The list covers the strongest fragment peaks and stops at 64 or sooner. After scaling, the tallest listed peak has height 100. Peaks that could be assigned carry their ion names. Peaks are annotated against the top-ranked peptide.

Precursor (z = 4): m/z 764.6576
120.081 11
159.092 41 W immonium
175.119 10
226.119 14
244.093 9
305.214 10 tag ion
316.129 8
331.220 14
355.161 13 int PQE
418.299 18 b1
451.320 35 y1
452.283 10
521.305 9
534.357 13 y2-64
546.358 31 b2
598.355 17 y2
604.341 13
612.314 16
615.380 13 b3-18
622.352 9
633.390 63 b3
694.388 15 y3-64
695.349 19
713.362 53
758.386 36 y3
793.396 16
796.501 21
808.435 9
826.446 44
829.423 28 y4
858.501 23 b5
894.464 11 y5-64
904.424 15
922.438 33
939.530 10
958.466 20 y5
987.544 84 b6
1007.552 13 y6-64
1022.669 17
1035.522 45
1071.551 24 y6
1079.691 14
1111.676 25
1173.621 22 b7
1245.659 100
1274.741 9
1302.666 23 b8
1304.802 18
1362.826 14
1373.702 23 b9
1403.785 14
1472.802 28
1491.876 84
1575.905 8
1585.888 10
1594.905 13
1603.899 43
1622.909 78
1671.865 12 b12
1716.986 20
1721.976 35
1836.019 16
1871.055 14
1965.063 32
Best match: [TMTpro]-IQSPQEWEAVQALTVLEAC[Carbamidomethyl]M[Oxidation]K[TMTpro]
Estimated probability: 0.99
Runners-up: -
Modifications: a TMTpro tag on the N-terminus, carbamidomethylation on C19, oxidation on M20 and a TMTpro tag on K21 | Matched intensity: 37% | Neutral mass: 3054.601 Da

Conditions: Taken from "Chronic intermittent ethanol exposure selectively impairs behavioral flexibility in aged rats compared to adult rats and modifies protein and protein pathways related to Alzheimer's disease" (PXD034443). Biological source: Rattus norvegicus. Protease used: trypsin. MS used: Q Exactive HF.